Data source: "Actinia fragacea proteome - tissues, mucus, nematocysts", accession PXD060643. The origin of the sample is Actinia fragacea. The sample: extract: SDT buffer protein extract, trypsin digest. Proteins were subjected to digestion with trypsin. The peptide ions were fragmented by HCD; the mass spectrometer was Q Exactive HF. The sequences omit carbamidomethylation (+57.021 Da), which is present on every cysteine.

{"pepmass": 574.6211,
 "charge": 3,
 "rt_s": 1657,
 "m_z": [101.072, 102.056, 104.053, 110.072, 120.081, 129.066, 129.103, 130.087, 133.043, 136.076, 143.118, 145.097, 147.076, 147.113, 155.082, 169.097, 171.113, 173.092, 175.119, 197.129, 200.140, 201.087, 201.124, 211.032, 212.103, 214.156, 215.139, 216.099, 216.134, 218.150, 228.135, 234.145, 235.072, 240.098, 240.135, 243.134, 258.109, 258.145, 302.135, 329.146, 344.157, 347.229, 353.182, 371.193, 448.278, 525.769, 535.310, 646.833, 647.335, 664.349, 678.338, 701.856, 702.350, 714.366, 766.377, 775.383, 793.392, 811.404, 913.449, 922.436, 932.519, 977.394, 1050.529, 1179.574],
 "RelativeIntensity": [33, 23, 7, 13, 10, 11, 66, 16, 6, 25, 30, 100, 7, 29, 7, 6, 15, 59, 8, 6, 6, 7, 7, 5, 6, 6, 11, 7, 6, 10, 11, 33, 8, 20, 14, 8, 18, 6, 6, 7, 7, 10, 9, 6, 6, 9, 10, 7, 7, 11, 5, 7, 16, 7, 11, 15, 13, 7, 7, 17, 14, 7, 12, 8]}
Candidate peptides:
1. TAEQVE(me)KEEESTLSK | moderate
Observed mass: 1720.841 Da
Fragment matches:
y1	147.11
y2	234.15
y3	347.23
y4	448.28
y5	535.31
y6	664.35
y7	793.39
y8	922.44
y9	1050.53
y9^2+	525.77
y11^2+	646.83
y13^2+	775.38
b2	173.09
b3	302.14
y1-18	129.10
y1-17	130.09
y2-18	216.13
y12-18^2+	701.86
y12-17^2+	702.35
y13-18^2+	766.38
b2-18	155.08
a2	145.10
TL-18 internal	197.13
QV-28 internal	200.14
AE internal	201.09
LS internal	201.12
TL internal	215.14
QV internal	228.14
EQ-18 internal	240.10
KE-18 internal	240.14
VE(me) internal	243.13
EQ internal	258.11
KE internal	258.15
AEQ internal	329.15
QVE(me)-18 internal	353.18
QVE(me) internal	371.19
imm Q	101.07
imm E	102.06
y11^2+ M+1	647.34